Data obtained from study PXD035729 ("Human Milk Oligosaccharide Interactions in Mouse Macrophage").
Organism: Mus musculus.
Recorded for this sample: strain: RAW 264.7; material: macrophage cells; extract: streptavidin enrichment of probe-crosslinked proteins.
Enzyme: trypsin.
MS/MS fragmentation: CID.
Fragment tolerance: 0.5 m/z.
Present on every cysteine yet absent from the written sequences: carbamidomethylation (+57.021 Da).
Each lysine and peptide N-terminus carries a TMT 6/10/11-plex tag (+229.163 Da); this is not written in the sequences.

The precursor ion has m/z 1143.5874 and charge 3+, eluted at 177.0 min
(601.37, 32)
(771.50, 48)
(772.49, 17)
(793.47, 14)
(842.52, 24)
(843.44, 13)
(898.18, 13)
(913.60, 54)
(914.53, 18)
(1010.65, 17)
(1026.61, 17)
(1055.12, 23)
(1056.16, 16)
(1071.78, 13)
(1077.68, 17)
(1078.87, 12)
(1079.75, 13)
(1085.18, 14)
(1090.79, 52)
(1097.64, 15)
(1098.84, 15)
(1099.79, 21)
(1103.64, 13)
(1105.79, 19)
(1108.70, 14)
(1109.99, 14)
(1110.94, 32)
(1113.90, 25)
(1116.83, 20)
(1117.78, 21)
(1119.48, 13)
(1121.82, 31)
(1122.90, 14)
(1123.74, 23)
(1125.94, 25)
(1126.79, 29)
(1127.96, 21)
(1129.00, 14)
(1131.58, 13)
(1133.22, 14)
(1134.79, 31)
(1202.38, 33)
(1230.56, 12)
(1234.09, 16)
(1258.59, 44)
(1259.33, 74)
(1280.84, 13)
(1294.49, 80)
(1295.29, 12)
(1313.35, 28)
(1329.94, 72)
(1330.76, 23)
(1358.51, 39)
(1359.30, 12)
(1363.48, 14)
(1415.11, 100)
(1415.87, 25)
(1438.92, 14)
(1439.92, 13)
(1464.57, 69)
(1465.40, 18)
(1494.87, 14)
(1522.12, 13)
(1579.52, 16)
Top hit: ESEPELAQLLVDQIYENAMIAAGLVDDPR
Match probability: 0.90
PTMs: only the fixed ones; Elemental formula: C147[13C]4H243N36[15N]O51S; Calculated monoisotopic mass: 3427.7384 Da; Precursor error: +0.6 ppm; Share of listed intensity explained: 44%; Backbone bonds with an ion: 11 of 28; Organism: Mus musculus; Neutral mass: 3427.740 Da
Annotation:
* 1415.11 = b24^2
* 1294.49 = b21^2
* 1329.94 = b22^2
* 1464.57 = b25^2
* 913.60 = y9
* 771.50 = y7
* 1258.59 = b20^2 or y23^2
* 1358.51 = b23^2
* 1202.38 = b19^2
* 601.37 = y5
* 842.52 = y8
* 772.49 = y7+i
* 1026.61 = y10
* 1579.52 = b27^2
* 1438.92 = b11
* 1439.92 = b11+i
* 1522.12 = b26^2
* 843.44 = y8+i
* 898.18 = b14^2